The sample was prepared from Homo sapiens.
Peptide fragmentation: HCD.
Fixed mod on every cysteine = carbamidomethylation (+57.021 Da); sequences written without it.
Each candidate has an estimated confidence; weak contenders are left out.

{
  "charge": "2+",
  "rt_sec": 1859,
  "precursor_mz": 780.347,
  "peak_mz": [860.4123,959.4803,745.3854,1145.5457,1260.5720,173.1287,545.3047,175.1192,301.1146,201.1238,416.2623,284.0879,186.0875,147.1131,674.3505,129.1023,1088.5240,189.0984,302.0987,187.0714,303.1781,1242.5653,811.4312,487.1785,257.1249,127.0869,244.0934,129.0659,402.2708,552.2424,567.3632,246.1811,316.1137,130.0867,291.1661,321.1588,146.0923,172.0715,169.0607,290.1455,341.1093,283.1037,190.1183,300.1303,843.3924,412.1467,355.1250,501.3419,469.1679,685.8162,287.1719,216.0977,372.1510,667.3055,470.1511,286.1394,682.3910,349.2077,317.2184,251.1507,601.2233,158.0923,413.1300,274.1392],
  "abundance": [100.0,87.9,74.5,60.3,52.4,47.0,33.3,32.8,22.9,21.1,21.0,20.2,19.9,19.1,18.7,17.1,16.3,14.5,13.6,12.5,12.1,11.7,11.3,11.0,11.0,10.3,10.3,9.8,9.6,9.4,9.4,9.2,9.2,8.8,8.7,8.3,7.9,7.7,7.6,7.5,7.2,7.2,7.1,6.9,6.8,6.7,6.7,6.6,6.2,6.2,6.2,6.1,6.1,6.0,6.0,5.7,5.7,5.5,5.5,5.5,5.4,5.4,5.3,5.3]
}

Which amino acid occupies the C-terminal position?
Arginine (R).

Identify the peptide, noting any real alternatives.
1. [Carbamyl]-AGQDGEVDAEELQR (prob. 99%)

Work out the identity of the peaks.
y7 (860.4123), y8 (959.4803), y6 (745.3854), y10 (1145.5457), y11 (1260.5720), y4 (545.3047), y1 (175.1192), internal GQD (301.1146), y3 (416.2623), internal DGE-H2O (284.0879), internal GQ (186.0875), y5 (674.3505), y9 (1088.5240), internal DGE (302.0987), internal GE (187.0714), y2 (303.1781), y11-H2O (1242.5653), internal QD (244.0934), internal DAE (316.1137), b2 (172.0715), internal GE-H2O (169.0607), b3-NH3 (283.1037), b3 (300.1303), y7-NH3 (843.3924), y12-H2O++ (685.8162), internal QD-CO (216.0977), internal GEV (286.1394), b6 (601.2233), y1-NH3 (158.0923)

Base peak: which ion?
Ion: y7. m/z: 860.4123. Corresponds to the last 7 residues (DAEELQR), charge 1+.

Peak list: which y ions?
y1, y2, y3, y4, y5, y6, y7, y8, y9, y10 and y11.

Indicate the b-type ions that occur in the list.
b2, b3 and b6.